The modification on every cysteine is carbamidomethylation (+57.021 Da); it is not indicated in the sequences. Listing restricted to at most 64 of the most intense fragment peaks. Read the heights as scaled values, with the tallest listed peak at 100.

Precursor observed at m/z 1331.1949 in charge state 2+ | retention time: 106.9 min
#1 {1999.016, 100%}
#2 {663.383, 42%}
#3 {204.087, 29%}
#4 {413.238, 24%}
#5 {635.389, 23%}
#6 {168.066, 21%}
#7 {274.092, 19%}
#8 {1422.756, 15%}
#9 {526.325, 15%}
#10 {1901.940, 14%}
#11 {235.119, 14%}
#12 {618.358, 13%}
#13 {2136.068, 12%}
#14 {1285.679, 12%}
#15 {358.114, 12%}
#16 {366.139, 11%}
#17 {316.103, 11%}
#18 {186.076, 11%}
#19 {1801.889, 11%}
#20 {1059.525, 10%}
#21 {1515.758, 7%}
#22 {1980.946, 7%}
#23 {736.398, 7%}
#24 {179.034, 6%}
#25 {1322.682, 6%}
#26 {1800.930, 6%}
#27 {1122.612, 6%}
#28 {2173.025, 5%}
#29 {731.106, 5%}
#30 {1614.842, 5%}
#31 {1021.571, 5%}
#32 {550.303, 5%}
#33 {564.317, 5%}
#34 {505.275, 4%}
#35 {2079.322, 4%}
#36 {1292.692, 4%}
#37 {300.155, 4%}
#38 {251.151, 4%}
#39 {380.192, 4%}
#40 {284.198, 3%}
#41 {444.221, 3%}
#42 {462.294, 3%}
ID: LAVELHPTGEVTEYTATIGYEIVR [secure, 99%]
Formula: C120H189N29O39; Error: +2.1 ppm; Bond coverage: 12 of 23; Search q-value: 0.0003; Precursor neutral mass: 2660.375 Da; Order not fixed by the main ion series: L1-V3, G9-E10, T12-E13, A16-I18, G19-R24
Peak identities:
#1 {1999.016, 100%} (y18)
#2 {663.383, 42%} (b6)
#3 {204.087, 29%} (n/a)
#4 {413.238, 24%} (b4)
#5 {635.389, 23%} (a6)
#6 {168.066, 21%} (n/a)
#7 {274.092, 19%} (n/a)
#8 {1422.756, 15%} (n/a)
#9 {526.325, 15%} (b5)
#10 {1901.940, 14%} (y17)
#11 {235.119, 14%} (int. HP)
#12 {618.358, 13%} (n/a)
#13 {2136.068, 12%} (y19)
#14 {1285.679, 12%} (y11)
#15 {358.114, 12%} (n/a)
#16 {366.139, 11%} (n/a)
#17 {316.103, 11%} (n/a)
#18 {186.076, 11%} (n/a)
#19 {1801.889, 11%} (n/a)
#20 {1059.525, 10%} (y19-H2O^2)
#21 {1515.758, 7%} (y13)
#22 {1980.946, 7%} (n/a)
#23 {736.398, 7%} (y6)
#24 {179.034, 6%} (n/a)
#25 {1322.682, 6%} (parent-NH3^2)
#26 {1800.930, 6%} (y16)
#27 {1122.612, 6%} (y10)
#28 {2173.025, 5%} (n/a)
#29 {731.106, 5%} (n/a)
#30 {1614.842, 5%} (y14)
#31 {1021.571, 5%} (y9)
#32 {550.303, 5%} (n/a)
#33 {564.317, 5%} (n/a)
#34 {505.275, 4%} (n/a)
#35 {2079.322, 4%} (n/a)
#36 {1292.692, 4%} (n/a)
#37 {300.155, 4%} (int. AVE)
#38 {251.151, 4%} (int. LH)
#39 {380.192, 4%} (int. ELH)
#40 {284.198, 3%} (b3)
#41 {444.221, 3%} (n/a)
#42 {462.294, 3%} (n/a)

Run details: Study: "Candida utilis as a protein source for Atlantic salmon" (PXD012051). The sample under study is from Salmo salar. Experimental condition: material: blood plasma. Protease for the digest: trypsin. Instrument = Q Exactive.